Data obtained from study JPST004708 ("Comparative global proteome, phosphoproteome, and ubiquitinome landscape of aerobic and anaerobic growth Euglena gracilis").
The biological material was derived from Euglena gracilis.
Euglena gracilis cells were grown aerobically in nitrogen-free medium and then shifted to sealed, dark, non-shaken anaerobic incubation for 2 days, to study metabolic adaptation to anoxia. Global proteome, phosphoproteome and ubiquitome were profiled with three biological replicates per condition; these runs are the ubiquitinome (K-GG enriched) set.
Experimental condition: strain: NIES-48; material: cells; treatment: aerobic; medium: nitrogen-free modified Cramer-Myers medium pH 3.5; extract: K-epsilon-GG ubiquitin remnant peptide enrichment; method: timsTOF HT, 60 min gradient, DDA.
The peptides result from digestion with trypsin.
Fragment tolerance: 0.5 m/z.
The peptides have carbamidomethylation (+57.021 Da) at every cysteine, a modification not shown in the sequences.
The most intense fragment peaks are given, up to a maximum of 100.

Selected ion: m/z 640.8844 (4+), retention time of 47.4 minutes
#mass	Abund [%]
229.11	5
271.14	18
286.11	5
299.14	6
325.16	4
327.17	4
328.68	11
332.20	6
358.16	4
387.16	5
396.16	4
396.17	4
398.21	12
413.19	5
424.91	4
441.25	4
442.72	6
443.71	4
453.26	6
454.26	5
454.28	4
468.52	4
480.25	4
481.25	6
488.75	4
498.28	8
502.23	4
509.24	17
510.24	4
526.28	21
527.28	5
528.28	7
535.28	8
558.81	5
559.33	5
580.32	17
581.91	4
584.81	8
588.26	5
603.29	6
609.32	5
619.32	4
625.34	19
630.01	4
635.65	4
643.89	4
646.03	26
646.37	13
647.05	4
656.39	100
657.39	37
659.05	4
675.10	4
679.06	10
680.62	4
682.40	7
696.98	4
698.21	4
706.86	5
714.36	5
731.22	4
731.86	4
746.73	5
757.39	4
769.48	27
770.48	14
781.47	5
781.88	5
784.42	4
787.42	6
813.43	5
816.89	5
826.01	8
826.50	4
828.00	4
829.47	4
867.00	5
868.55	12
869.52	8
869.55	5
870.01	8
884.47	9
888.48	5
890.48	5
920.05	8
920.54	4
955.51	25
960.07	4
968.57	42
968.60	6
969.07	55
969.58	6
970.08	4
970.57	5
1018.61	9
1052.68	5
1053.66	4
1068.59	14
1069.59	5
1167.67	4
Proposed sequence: AGAVNIVPTSTGAAKAVALVLPNLKGK
Estimated confidence: confident
Modified residues: none
Chemical formula: C115H202N32O33
Calculated mass: 2559.5112 Da
Error: -1.1 ppm
Bond coverage: 14 of 26
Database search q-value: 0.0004
Neutral mass: 2559.508 Da
Order taken from the database: A1-V4, T11-G12, A13-V17, A18-L19, N23-L24, K25-K27
Assignments:
- 271.14: a4
- 299.14: b4
- 328.68: y6(2+)
- 332.20: y3
- 396.16: b5-NH3
- 413.19: b5
- 498.28: a6 or y15(3+)
- 509.24: b6-NH3
- 510.24: b6-NH3 M+1
- 526.28: b6
- 527.28: b6 M+1
- 559.33: y5
- 580.32: y18(3+)
- 625.34: b7
- 646.03: y20(3+)
- 656.39: y6
- 657.39: y6 M+1
- 679.06: y21(3+)
- 769.48: y7
- 770.48: y7 M+1
- 826.01: y17(2+)
- 868.55: y8
- 870.01: y18(2+)
- 920.05: y19(2+)
- 969.07: y20(2+)
- 1018.61: y21(2+)
- 1052.68: y10
- 1068.59: b12
- 1069.59: b12 M+1